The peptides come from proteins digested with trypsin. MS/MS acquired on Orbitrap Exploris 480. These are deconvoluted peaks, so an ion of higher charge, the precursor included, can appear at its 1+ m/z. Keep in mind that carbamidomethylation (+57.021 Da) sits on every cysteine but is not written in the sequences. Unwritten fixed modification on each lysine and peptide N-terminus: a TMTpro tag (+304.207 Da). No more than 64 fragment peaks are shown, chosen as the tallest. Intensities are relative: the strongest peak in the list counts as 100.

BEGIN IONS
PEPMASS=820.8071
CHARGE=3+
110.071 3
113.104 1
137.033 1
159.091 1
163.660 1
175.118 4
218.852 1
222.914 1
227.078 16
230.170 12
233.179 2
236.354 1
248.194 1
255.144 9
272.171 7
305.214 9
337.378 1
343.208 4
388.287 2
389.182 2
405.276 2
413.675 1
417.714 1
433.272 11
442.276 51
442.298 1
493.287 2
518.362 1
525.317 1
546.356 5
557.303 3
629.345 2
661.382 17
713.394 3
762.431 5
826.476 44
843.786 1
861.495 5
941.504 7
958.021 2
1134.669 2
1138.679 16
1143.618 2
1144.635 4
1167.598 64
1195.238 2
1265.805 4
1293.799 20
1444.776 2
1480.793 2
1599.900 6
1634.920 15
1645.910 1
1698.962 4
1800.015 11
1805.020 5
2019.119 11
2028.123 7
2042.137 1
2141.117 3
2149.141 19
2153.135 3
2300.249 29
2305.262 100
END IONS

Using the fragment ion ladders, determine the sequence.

The 3+ precursor at m/z 820.8071 corresponds to a neutral mass of 2459.399 Da.

y series, C-terminal end first, starting from the mass of water plus a proton (19.018):
y1 175.118: +156.100 = R
y2 272.171: +97.053 = P
y3 343.208: +71.037 = A
y4 442.276: +99.068 = V
y5 557.303: +115.027 = D
y(n) 713.394: +156.091 = a gap that fits R, or G + V (order open)
y(n) 826.476: +113.082 = L/I
y(n) 941.504: +115.028 = D
y(n) 1167.598: +226.094 = a gap that fits E + P (order open)
y(n) 1599.900: +432.302 = K(+304.21)
y(n) 1698.962: +99.062 = V
y(n) 1800.015: +101.053 = T
y(n) 2028.123: +228.108 = a gap that fits D + L/I, or E + V, or M + P (order open)
The last y ion falls 432.28 short of MH+, which corresponds to Q with the terminal +304.21

From the N-terminus, the b series, with one proton (1.007) as its origin:
b1 433.272: +432.265 = Q with the terminal +304.21
b2 546.356: +113.084 = L/I
b3 661.382: +115.026 = D
b4 762.431: +101.049 = T
b5 861.495: +99.064 = V
b6 1293.799: +432.304 = K(+304.21)
b(n) 1634.920: +341.121 = a gap, not read here
b(n) 1805.020: +170.100 = a gap that fits A + V, or G + L/I (order open)
b(n) 2019.119: +214.099 = a gap that fits D + V (order open)

b 1805.020 plus y 713.394 differs from the neutral mass plus two protons by 57.00 = G
b 1805.020 plus y 557.303 differs from the neutral mass plus two protons by 99.09 = V

So far the sequence reads QLDTVK[gap 226.094]DLGVDVAPR, with masses in place of the unread parts. L is written for L/I.

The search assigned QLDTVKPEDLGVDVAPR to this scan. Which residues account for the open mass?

- PE: calculated 226.095, observed 226.094
The whole peptide comes to 2459.388 Da, against 2459.399 measured.

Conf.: 0.99
Fragment assignments: y1 (175.118) | y2 (272.171) | y3 (343.208) | y4 (442.276) | y5 (557.303) | y7 (713.394) | y8 (826.476) | y9 (941.504) | y11 (1167.598) | y12 (1599.900) | y13 (1698.962) | y14 (1800.015) | y15^2 (958.021) | y16 (2028.123) | b1 (433.272) | b2 (546.356) | b3 (661.382) | b4 (762.431) | b5 (861.495) | b6 (1293.799) | b9 (1634.920) | b11 (1805.020) | b13 (2019.119) | y2-NH3 (255.144) | a1 (405.276) | a2 (518.362) | a6 (1265.805) | cleaved tag (305.214)